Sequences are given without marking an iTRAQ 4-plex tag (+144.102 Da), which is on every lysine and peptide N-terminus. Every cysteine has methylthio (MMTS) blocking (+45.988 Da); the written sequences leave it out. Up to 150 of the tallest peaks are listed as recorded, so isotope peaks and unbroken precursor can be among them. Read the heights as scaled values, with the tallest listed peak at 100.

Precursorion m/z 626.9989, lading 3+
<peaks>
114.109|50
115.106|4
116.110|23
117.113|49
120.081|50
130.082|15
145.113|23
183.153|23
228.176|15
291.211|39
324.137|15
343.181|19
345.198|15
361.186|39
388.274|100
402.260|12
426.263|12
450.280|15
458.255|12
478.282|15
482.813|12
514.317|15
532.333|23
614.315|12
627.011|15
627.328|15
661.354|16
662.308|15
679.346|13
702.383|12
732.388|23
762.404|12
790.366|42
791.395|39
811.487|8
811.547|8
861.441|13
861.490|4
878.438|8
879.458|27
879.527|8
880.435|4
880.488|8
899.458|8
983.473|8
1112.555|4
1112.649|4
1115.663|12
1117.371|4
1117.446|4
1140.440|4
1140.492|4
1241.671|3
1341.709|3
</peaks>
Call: TDPFGQPIFAEGSPK
Chance of being right: 90%
Other candidates: none found
Modified residues: only the fixed ones
Matched intensity: 44%
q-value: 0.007
Protein: Peptidase S8/S53 domain-containing protein (COLO4_10836, A0A1R3K6R4)
Measured neutral mass: 1877.975 Da
Order not fixed by the main ion series: T1-D2, P3-G5, P7-I8, E11-P14
Explained peaks: reporter (114.109); reporter (115.106); reporter (116.110); reporter (117.113); Imm-F (120.081); y1 (291.211); b2 (361.186); y4-H2O (514.317); y5 (661.354); b5 (662.308); y12-H2O 2+ (702.383); y6 (732.388); b6 (790.366); y7-H2O (861.441); y7 (879.458); b8-NH3 (983.473)

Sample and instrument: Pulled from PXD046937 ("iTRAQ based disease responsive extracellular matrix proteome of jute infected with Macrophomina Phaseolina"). The material is from Corchorus olitorius. Sample conditions: run type: fraction series; material: seedling extracellular matrix; extract: CaCl2-extracted cell wall proteins; itraq mix: uninfected control (114), Macrophomina phaseolina infected 24 h (115), 48 h (116), 96 h (117); fraction: SCX fraction 2. The proteins underwent trypsin digestion. Acquired on TripleTOF 6600.